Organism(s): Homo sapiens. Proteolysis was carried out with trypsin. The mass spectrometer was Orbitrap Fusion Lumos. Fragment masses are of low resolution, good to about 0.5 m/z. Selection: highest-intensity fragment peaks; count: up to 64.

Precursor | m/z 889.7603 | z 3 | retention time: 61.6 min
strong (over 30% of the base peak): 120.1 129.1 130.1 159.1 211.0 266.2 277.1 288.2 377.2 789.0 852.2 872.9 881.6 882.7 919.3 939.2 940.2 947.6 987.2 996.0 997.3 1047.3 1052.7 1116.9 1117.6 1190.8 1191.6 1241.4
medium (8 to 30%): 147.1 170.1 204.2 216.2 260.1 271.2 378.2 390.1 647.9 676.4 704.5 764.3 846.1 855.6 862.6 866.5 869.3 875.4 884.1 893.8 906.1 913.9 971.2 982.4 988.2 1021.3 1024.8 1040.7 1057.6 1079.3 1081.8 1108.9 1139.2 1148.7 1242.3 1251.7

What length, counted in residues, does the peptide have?
The peptide has 21 residues.

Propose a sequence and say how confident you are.
1. WTFEILDETNENKQNEWITEK [very high]

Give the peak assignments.
y1 at 147.1, y3 at 377.2, y5 at 676.4, y7 at 919.3, y8 at 1047.3, y14++ at 881.6, y15++ at 939.2, y16++ at 996.0, y17++ at 1052.7, y18++ at 1116.9, y19++ at 1190.8, y20++ at 1241.4, b2 at 288.2, b14++ at 875.4, y1-H2O at 129.1, a2 at 260.1, precursor-H2O+++ at 884.1, immonium F at 120.1, immonium W at 159.1

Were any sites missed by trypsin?
The chain stayed uncut after K13, which makes 1.

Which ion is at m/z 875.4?
Identity of m/z 875.4: b14++ - the first 14 residues (WTFEILDETNENKQ), charge 2+.